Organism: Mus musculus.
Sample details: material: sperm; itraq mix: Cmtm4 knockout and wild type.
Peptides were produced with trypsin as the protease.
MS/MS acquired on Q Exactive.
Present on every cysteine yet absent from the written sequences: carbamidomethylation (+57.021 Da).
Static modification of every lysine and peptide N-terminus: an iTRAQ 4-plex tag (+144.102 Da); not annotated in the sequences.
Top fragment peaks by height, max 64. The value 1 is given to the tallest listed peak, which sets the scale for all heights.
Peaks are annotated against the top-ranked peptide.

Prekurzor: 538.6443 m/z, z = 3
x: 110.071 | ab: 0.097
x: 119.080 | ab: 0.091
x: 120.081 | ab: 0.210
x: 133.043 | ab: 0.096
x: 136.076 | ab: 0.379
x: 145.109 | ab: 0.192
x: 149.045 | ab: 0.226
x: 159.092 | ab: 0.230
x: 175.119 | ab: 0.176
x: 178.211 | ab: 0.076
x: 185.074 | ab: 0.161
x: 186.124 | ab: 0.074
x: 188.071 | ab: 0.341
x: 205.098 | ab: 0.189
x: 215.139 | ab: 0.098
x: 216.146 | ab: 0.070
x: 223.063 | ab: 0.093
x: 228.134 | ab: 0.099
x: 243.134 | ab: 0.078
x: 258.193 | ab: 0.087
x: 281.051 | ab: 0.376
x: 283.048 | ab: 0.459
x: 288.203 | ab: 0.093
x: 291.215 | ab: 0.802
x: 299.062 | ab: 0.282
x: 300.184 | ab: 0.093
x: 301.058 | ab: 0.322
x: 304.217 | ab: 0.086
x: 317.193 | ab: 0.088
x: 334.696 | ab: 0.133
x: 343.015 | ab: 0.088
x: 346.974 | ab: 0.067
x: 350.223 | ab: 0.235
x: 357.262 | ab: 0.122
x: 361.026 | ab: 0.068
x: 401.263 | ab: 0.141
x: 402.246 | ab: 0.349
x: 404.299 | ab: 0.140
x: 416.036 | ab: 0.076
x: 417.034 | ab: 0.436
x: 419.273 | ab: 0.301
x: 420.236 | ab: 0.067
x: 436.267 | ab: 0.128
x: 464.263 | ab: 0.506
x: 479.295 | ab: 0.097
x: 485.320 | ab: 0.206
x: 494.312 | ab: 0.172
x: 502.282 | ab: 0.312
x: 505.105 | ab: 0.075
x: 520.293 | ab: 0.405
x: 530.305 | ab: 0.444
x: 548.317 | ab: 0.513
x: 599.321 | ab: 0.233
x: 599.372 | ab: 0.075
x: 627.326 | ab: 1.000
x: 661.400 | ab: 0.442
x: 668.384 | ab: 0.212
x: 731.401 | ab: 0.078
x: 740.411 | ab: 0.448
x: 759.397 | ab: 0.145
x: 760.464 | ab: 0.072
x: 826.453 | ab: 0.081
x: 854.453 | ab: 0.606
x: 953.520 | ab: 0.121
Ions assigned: y1 +K at 291.215 | y2 +Q at 419.273 | y3 +E at 548.317 | y4 +L at 661.400 | y5 +V at 760.464 | b1 +A at 216.146 | b2 +T at 317.193 | b3 +F at 464.263 | b4 +Y at 627.326 | b5 +L at 740.411 | b6 +N at 854.453 | b7 +V at 953.520 | y2-H2O at 401.263 | y2-NH3 at 402.246 | y3-H2O at 530.305 | a3 at 436.267 | a6 at 826.453 | internal LE-CO at 215.139 | internal LN at 228.134 | internal LE at 243.134 | Imm-F at 120.081 | Imm-Y at 136.076 | whole tag at 145.109
Peptide matches:
#1 ATFYLNVLEQK 0.99
Elemental formula: C70[13C]6H120N16[15N]2O20
Backbone bonds with an ion: 10 of 10
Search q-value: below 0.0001
Source protein: Coatomer subunit gamma-1 (Copg1, Q9QZE5)